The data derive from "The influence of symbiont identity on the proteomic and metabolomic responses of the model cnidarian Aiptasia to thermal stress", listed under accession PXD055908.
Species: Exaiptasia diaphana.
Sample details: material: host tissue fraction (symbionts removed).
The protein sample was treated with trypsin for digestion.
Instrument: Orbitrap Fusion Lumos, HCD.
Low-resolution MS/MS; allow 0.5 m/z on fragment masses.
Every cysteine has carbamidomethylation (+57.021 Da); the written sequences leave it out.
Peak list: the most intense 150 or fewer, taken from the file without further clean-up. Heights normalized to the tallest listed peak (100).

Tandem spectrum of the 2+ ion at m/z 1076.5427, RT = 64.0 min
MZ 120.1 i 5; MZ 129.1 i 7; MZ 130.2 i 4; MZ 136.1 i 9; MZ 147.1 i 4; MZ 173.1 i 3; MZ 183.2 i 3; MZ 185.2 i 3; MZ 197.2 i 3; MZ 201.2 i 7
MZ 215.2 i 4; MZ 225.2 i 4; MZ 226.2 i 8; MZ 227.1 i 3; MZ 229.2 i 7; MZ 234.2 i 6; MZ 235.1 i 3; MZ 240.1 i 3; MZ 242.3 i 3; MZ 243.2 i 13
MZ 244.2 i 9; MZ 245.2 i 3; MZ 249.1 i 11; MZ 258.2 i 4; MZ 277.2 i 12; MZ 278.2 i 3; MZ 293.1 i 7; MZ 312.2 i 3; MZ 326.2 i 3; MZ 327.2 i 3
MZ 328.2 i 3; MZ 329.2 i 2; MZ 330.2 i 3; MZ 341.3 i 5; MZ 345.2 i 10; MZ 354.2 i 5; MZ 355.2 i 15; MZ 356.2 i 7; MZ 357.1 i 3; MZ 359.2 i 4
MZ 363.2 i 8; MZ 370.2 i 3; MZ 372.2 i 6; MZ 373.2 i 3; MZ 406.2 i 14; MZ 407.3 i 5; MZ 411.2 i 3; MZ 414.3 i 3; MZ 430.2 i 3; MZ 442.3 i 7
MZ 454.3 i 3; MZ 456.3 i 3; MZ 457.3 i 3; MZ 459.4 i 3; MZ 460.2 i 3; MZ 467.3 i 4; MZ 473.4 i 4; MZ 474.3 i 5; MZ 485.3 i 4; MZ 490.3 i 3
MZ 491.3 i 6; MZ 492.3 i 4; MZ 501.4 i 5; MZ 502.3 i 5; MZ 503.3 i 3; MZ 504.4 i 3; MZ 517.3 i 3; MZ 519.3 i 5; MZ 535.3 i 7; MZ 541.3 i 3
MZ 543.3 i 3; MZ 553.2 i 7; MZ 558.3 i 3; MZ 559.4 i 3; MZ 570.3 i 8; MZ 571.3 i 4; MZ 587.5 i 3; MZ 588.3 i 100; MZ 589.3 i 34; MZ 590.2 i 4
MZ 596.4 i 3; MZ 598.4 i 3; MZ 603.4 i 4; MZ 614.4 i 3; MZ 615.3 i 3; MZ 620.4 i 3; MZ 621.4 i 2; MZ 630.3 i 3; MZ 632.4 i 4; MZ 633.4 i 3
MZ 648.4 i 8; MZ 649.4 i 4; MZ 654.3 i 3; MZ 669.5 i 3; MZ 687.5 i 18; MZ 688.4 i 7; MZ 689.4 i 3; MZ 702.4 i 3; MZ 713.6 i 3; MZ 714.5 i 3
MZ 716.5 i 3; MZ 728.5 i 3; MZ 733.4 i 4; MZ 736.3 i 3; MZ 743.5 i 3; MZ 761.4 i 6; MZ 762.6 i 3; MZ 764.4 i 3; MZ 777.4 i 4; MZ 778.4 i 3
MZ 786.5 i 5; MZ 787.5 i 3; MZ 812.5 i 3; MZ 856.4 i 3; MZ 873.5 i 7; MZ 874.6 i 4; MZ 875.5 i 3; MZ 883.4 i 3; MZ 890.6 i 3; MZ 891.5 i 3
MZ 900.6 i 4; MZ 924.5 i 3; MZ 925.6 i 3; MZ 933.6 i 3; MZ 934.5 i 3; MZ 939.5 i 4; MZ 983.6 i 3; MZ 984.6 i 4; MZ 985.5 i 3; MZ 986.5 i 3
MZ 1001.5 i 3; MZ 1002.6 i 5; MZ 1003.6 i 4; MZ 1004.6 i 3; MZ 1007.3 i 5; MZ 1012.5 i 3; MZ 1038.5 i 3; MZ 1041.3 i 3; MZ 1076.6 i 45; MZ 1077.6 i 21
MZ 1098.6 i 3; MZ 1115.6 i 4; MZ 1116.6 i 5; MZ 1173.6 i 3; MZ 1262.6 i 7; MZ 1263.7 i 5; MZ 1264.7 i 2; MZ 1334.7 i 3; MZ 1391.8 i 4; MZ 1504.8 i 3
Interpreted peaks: 147.1 is y1; 234.2 is y2; 363.2 is y3; 588.3 is y5; 687.5 is y6; 786.5 is y7; 873.5 is y8; 1001.5 is y9; 1115.6 is y10; 1391.8 is y12; 1504.8 is y13; 277.2 is b2; 406.2 is b3; 519.3 is b4; 648.4 is b5; 761.4 is b6; 890.6 is b7; 129.1 is y1-H2O; 345.2 is y3-H2O; 570.3 is y5-H2O; 856.4 is y8-NH3; 983.6 is y9-H2O; 1098.6 is y10-NH3; 630.3 is b5-H2O; 743.5 is b6-H2O; 249.1 is a2; 620.4 is a5; 733.4 is a6; 120.1 is F immonium; 136.1 is Y immonium; 407.3 is b3 isotope; 589.3 is y5 isotope; 649.4 is b5 isotope; 688.4 is y6 isotope; 762.6 is b6 isotope; 874.6 is y8 isotope
Candidate: LYELELEFNQSVVPQESK (firm, 99%)
Formula: C97H150N22O33; Precursor mass error: -1.3 ppm; Share of listed intensity explained: 41%; Bond coverage: 15 of 17; Source protein: CS domain-containing protein (A0A913WY00); Position in protein: 81-98; Species: Exaiptasia diaphana